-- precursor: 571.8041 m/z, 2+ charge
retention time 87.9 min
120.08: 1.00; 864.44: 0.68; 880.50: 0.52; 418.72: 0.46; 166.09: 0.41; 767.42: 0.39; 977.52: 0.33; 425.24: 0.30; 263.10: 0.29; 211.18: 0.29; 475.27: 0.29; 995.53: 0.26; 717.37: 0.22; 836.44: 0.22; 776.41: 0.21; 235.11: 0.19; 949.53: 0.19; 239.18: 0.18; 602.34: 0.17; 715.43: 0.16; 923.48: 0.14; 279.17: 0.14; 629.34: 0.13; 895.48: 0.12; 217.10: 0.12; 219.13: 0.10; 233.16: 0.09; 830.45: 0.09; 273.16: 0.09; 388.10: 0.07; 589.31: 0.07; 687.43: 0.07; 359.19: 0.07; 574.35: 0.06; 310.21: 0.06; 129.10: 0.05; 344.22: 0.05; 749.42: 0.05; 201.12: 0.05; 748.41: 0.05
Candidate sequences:
#1 FDLGRQFLF (confidence 99%)
Modified residues: none
Formula: C56H79N13O13
Bonds covered: 7 of 8
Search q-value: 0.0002
Organism: Homo sapiens
Ions assigned:
120.08 imm. F
166.09 y1
235.11 a2
263.10 b2
279.17 y2
359.19 b6++
589.31 b5
717.37 b6
767.42 y6
836.44 a7
864.44 b7
880.50 y7
949.53 a8
977.52 b8
995.53 y8

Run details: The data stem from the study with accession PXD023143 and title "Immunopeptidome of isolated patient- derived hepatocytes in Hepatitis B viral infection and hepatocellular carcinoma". organism=Homo sapiens. Experimental condition: extract: HLA-I bound peptides (immunoprecipitation). The peptides were measured without protease digestion. The instrument in this experiment was Orbitrap Fusion Lumos; ions were fragmented by HCD.